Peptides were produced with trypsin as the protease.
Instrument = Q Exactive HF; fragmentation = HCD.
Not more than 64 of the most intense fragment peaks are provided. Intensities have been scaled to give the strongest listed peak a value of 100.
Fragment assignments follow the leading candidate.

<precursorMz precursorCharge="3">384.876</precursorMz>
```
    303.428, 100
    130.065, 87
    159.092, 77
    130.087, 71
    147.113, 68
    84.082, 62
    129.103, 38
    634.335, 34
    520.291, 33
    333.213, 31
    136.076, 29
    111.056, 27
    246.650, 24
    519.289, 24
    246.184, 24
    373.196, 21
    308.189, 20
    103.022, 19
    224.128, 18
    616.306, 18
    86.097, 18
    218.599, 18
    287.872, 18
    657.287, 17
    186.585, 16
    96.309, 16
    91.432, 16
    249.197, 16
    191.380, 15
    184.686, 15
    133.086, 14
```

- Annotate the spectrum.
  147.113 y(1) +K | 246.184 y(2) +V | 333.213 y(3) +S | 519.289 y(4) +W | 520.291 b(4) | 634.335 b(5) +N | 129.103 y(1)-H2O | 130.087 y(1)-NH3 | 616.306 y(5)-NH3 | 84.082 K-NH3 immonium | 86.097 L/I immonium | 136.076 Y immonium | 159.092 W immonium

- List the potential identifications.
  LRSYNWSVK (99%)

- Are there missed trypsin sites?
  1 missed, following R2.

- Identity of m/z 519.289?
  The peak at m/z 519.289 comes from y(4), that is, the last 4 residues (WSVK), charge 1+.

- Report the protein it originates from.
  Ribosomal protein L37 (Dvir\GJ15698, B4MAA7), residues 44 to 52.

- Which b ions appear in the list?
  b4 and b5.